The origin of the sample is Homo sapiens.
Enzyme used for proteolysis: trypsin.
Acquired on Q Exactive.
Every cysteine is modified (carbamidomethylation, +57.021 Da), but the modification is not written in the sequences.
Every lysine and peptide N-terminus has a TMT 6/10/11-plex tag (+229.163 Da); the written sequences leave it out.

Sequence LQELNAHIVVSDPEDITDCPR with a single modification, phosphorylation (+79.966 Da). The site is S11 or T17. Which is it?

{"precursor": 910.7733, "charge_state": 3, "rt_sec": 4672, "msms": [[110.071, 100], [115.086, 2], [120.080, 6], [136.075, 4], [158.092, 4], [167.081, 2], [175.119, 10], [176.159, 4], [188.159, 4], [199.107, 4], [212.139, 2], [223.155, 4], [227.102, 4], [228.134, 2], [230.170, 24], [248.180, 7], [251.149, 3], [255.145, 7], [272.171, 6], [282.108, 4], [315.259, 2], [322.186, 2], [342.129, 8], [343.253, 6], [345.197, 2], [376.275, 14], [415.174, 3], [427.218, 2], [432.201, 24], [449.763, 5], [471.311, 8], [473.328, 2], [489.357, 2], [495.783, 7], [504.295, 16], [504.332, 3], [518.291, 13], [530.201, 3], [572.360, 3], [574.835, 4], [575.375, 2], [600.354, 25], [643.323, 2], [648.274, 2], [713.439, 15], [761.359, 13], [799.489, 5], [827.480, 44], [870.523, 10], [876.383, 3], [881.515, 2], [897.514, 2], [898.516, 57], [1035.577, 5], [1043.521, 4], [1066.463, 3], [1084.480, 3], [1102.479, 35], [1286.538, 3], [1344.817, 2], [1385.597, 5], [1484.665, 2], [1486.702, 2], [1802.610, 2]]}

The location is S11: LQELNAHIVVS[+79.9663]DPEDITDCPR. S11 accounts for y6 at 761.359, y7 at 876.383 and y9 at 1102.479, which T17 cannot do.

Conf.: confident
Identified fragments: H immonium (110.071); b6 (898.516); b5 (827.480); y9 (1102.479); b3 (600.354); cleaved tag (230.170); y3 (432.201); b4 (713.439); y6 (761.359); b7++ (518.291); y1 (175.119); a6 (870.523); int. DPE (342.129); b2 (471.311); y2-NH3 (255.145); b1 (343.253); y2 (272.171); b7 (1035.577); a5 (799.489); y12-H3PO4 (1385.597); int. PE (227.102); y1-NH3 (158.092); b8++ (574.835); int. PE-CO (199.107); int. HI-CO (223.155); y3-NH3 (415.174); a3 (572.360); y9-H2O (1084.480); y11-H3PO4 (1286.538); int. HI (251.149); y7 (876.383); y4-NH3 (530.201); y5 (648.274); int. AHI (322.186); int. LN (228.134); y13-H3PO4 (1484.665); a1 (315.259)